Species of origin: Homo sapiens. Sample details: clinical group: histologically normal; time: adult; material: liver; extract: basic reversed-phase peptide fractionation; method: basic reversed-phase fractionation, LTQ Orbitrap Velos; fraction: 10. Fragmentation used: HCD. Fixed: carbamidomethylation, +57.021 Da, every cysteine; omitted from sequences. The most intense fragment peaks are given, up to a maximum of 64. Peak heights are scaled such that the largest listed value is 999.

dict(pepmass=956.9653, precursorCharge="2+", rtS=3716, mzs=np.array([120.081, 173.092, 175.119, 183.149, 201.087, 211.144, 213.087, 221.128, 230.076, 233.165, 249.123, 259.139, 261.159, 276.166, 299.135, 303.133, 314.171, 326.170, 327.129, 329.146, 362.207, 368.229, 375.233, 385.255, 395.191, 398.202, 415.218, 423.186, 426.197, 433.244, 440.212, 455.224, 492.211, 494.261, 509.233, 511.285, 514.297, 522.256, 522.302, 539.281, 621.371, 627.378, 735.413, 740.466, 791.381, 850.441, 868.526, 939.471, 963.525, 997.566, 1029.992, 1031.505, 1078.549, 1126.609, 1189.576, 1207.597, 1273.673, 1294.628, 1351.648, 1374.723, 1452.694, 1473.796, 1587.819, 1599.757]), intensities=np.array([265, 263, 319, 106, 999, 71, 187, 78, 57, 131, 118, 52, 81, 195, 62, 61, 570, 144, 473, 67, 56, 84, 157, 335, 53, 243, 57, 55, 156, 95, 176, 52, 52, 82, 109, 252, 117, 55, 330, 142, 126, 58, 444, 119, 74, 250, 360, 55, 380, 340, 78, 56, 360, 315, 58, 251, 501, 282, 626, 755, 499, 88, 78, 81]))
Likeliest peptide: AELFTGSEDLDNVFVTR
ID confidence: very strong
Mods: none
Elemental formula: C84H129N21O30
Precursor error: -2.8 ppm
Bonds covered: 15 of 16
Organism: Homo sapiens
Neutral mass: 1911.916 Da
Residues whose order the peaks leave open: A1-E2
Fragment ions:
- y1, 175.119
- y2, 276.166
- y3, 375.233
- y4, 522.302
- y5, 621.371
- y6, 735.413
- y7, 850.441
- y8, 963.525
- y9, 1078.549
- y10, 1207.597
- y11, 1294.628
- y12, 1351.648
- y13, 1452.694
- y14, 1599.757
- b2, 201.087
- b3, 314.171
- y2-17, 259.139
- y10-18, 1189.576
- y14-18^2, 791.381
- a2, 173.092
- FT-28 internal, 221.128
- DN internal, 230.076
- LF-28 internal, 233.165
- FT internal, 249.123
- LF internal, 261.159
- DNV internal, 329.146
- LFT internal, 362.207
- imm. F, 120.081